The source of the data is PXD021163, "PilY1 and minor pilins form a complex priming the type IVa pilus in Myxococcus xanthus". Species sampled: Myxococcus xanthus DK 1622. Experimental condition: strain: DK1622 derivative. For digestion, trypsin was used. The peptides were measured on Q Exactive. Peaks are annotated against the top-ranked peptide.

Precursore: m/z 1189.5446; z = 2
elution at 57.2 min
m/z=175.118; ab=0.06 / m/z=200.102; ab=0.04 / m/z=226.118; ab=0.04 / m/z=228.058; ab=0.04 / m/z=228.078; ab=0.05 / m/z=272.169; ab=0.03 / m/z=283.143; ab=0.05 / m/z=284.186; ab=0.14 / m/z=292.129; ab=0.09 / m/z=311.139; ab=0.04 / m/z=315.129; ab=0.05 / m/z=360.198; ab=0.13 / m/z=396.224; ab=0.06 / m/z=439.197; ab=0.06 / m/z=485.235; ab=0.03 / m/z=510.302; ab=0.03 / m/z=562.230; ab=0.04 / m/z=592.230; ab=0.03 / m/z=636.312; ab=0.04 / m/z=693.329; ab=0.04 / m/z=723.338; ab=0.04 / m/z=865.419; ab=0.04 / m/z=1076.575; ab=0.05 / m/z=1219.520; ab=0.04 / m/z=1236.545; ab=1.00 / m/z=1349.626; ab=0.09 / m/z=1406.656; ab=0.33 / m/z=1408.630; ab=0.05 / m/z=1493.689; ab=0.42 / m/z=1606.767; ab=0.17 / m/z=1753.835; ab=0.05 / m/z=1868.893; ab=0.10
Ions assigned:
y1 175.118
y3 360.198
y5 636.312
y6 723.338
y8 865.419
y11 1236.545
y12 1349.626
y13 1406.656
y14 1493.689
y15 1606.767
y16 1753.835
b2 311.139
b3 439.197
y11-17 1219.520
a2 283.143
int QA 200.102
int YQ 292.129
int QAD 315.129
Top candidate: FYQADFLSGLPNC[+57.0215]AASFENAR
ID confidence: 99%
Alternatives: -
Modified residues: carbamidomethylation on C13
Elemental formula: C106H152N28O33S
Calculated monoisotopic mass: 2377.0797 Da
Intensity explained: 79%
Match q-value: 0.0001
Protein: Uncharacterized protein (MXAN_1365, Q1DCK1)
Protein's organism: Myxococcus xanthus
Residues whose order the peaks leave open: F1-Y2, A4-D5, P11-C13, F17-E18, N19-A20